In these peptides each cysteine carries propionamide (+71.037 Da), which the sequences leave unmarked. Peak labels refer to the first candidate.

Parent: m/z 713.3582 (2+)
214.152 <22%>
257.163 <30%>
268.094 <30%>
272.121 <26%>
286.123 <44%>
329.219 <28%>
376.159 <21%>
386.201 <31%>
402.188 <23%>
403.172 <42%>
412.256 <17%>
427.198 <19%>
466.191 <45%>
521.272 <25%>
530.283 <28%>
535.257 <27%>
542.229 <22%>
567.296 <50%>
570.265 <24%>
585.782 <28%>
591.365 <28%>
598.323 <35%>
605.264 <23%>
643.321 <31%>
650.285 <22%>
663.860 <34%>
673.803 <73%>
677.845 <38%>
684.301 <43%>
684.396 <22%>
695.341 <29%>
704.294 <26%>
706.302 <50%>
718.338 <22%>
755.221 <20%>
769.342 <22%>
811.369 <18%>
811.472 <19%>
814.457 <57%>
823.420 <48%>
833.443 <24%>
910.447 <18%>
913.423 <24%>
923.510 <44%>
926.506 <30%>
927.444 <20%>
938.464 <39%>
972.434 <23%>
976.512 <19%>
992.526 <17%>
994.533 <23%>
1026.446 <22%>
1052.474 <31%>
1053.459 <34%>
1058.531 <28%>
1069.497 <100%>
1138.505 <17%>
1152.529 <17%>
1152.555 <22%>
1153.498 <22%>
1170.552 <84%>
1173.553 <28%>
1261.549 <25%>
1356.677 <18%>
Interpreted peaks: 695.341 -> y(5) | 938.464 -> y(7) | 1069.497 -> y(8) | 535.257 -> y(8)²⁺ | 1170.552 -> y(9) | 585.782 -> y(9)²⁺ | 677.845 -> y(11)²⁺ | 257.163 -> y(2)-H2O | 386.201 -> y(3)-NH3 | 1052.474 -> y(8)-NH3 | 1152.529 -> y(9)-H2O
Suggested sequence: AAITMDKEYQQK
Confidence: high, 99%
PTMs: none
From protein: Intermembrane lipid transfer protein VPS13C (VPS13C, Q709C8)
Species: Homo sapiens
Precursor neutral mass: 1424.702 Da
Stretches of unproven order: A2-I3, D6-K7, E8-K12

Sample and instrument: Sampled organism(s): Homo sapiens. The sample: material: cerebral cortex; clinical group: Alzheimer disease; extract: sarkosyl-insoluble fraction. Proteins were digested with trypsin. Data were collected on timsTOF Pro.